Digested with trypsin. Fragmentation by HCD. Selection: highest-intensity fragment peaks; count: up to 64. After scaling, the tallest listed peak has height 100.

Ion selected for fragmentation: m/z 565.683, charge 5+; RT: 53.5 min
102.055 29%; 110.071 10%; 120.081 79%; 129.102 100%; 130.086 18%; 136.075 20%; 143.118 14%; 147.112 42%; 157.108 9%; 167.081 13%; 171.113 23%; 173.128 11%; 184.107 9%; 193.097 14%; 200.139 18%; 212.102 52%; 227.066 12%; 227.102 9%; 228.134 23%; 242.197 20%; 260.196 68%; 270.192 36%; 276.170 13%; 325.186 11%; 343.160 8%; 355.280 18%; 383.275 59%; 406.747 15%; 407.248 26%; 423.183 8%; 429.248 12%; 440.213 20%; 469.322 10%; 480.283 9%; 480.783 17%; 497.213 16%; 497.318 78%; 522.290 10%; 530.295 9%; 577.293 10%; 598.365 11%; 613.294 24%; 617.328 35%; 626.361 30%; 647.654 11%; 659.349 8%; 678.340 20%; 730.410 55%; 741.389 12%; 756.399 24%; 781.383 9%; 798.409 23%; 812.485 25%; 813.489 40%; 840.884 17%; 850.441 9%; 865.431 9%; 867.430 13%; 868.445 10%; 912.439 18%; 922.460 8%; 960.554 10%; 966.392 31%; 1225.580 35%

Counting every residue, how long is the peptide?
24 residues long.

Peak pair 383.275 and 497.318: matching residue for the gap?
They sit 114.043 apart, and that matches asparagine (N) (residue mass 114.043).

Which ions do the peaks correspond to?
147.112 → y1
260.196 → y2
522.290 → y4
659.349 → y5
756.399 → y6
1225.580 → y10
613.294 → y10(2+)
270.192 → b2
383.275 → b3
497.318 → b4
626.361 → b5
741.389 → b6
798.409 → b7
647.654 → b17(3+)
129.102 → y1-H2O
130.086 → y1-NH3
781.383 → b7-NH3
867.430 → b8-H2O
242.197 → a2
355.280 → a3
469.322 → a4
598.365 → a5
184.107 → int PN-CO
200.139 → int LN-CO
212.102 → int PN
227.102 → int PE
228.134 → int LN
276.170 → int FK
325.186 → int PNL
343.160 → int NLD
440.213 → int PNLD
497.213 → int PHFD
102.055 → Imm-E
110.071 → Imm-H
120.081 → Imm-F

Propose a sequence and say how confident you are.
- RILNEDGSPNLDFKPEDQPHFDIK - confident